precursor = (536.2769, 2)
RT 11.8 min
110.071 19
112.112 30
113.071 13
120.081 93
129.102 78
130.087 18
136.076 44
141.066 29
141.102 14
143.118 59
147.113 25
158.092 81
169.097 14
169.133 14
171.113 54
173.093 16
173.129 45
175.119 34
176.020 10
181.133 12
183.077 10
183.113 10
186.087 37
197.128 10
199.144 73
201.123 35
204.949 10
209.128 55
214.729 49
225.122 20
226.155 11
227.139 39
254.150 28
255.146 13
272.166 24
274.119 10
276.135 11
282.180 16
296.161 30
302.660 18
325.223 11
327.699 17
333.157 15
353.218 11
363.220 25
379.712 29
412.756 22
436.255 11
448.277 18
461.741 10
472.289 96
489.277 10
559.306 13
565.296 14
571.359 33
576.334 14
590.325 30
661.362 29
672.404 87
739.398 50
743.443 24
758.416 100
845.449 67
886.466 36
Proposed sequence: NAFYQSTIK, probability 99%
Chemical formula: C49H74N12O15
Monoisotopic mass: 1070.5397 Da
Matched intensity: 26%
Bond coverage: 5 of 8
Measured neutral mass: 1070.539 Da
Fragment matches: {"147.113": "y1", "448.277": "y4", "576.334": "y5", "739.398": "y6", "886.466": "y7", "186.087": "b2", "333.157": "b3", "129.102": "y1-18", "130.087": "y1-17", "559.306": "y5-17", "158.092": "a2", "120.081": "F immonium", "136.076": "Y immonium"}

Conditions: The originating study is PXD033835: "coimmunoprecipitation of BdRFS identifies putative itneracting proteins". Source organism: Brachypodium distachyon. Experimental condition: material: leaf; health: healthy; extract: co-immunoprecipitation eluate, in-gel trypsin digest. The peptides come from proteins digested with trypsin. Tandem mass spectra were obtained on Q Exactive HF by means of HCD fragmentation.